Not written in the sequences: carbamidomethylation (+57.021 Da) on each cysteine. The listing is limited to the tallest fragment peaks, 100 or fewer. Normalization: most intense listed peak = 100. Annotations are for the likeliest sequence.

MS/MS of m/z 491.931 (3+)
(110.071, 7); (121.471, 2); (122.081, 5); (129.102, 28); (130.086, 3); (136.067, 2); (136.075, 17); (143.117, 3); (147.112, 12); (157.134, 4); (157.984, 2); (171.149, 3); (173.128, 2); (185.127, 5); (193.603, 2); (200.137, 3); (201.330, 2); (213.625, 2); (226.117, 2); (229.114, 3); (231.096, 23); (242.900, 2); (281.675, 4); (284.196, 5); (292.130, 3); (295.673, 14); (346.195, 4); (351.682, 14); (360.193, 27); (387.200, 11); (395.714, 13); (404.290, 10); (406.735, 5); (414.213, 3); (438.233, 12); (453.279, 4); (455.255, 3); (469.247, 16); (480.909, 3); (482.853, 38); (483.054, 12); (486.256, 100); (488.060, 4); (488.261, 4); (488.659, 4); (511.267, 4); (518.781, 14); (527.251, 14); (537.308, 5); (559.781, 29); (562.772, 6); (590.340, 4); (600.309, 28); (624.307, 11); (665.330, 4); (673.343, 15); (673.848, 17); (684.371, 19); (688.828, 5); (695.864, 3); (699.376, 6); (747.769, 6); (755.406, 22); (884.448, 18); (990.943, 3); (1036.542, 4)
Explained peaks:
y1 +K: 147.112
y3 +YQ: 438.233
y4 +V: 537.308
y5 +F: 684.371
y6 +A: 755.406
y7 +E: 884.448
y9(2+) +PH: 559.781
y11(2+) +NI: 673.343
b4: 453.279
b5 +H: 590.340
b5(2+): 295.673
b6(2+) +E: 360.193
b7(2+) +A: 395.714
b8(2+) +F: 469.247
b9 +V: 1036.542
b9(2+): 518.781
b10(2+) +Y: 600.309
y1-H2O: 129.102
y1-NH3: 130.086
b2-NH3: 226.117
b6-NH3(2+): 351.682
b7-NH3(2+): 387.200
precursor-NH3(3+): 486.256
internal YQ: 292.130
immonium H: 110.071
immonium Y: 136.075
y11(2+) 13C: 673.848
Top candidate: KNIPHEAFVYQK (99%)
Cleavages seen: 10 of 11; Observed mass: 1472.771 Da; Stretches of unproven order: N2-I3

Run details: Source organism: Homo sapiens. Fragmentation by HCD.